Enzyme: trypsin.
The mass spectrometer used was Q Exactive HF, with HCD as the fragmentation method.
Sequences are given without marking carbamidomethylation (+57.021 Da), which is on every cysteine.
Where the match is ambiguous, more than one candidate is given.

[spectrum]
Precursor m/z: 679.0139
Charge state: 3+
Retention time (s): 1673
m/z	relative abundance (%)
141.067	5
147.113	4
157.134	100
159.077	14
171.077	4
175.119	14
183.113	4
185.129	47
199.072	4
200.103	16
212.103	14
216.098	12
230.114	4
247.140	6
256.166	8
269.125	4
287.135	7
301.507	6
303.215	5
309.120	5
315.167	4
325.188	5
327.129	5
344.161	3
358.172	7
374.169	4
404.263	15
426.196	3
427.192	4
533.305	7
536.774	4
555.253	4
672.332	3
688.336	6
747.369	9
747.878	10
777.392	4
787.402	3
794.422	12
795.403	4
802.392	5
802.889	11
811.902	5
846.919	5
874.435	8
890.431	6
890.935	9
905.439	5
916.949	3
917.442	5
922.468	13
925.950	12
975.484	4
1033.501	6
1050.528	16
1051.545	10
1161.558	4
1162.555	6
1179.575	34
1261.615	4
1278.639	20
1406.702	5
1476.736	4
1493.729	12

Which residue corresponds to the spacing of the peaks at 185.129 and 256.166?
A difference of 71.037 is observed; it matches alanine (A), residue mass 71.037.

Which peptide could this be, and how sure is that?
AIASAQSQVEQQNFETRK (0.99)

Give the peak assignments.
157.134 is a2 | 185.129 is b2 | 1179.575 is y9 | 1278.639 is y10 | 200.103 is AQ internal | 1050.528 is y8 | 404.263 is y3 | 212.103 is ASA-H2O internal | 159.077 is AS internal | 922.468 is y7 | 1493.729 is y12 | 216.098 is QS internal | 925.950 is y16 2+ | 794.422 is y6 | 802.889 is y13-NH3 2+ | 747.369 is y12 2+ | 890.935 is y15 2+ M+1 | 256.166 is b3 | 287.135 is SAQ internal | 358.172 is ASAQ internal | 533.305 is y4 | 1033.501 is y8-NH3 | 1162.555 is y9-NH3 | 890.431 is y15 2+ | 325.188 is b4-H2O | 905.439 is y7-NH3 | 802.392 is y13-H2O 2+ | 303.215 is y2 | 917.442 is y16-NH3 2+ | 846.919 is y14 2+ | 1406.702 is y11 | 141.067 is AS-H2O internal | 1261.615 is y10-NH3 | 269.125 is SAQ-H2O internal | 230.114 is ASA internal | 147.113 is y1 | 315.167 is SQV internal | 777.392 is y6-NH3 | 1161.558 is y9-H2O | 374.169 is SAQS internal | 916.949 is y16-H2O 2+

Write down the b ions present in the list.
b2 and b3.

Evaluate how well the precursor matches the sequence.
We calculate m/z 679.0116, so the error is +3.4 ppm.

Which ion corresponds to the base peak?
m/z 157.134 is assigned as a2, that is, the first 2 residues (AI), charge 1+, minus CO.

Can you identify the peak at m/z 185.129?
The ion at m/z 185.129 is b2, corresponding to the first 2 residues (AI), charge 1+.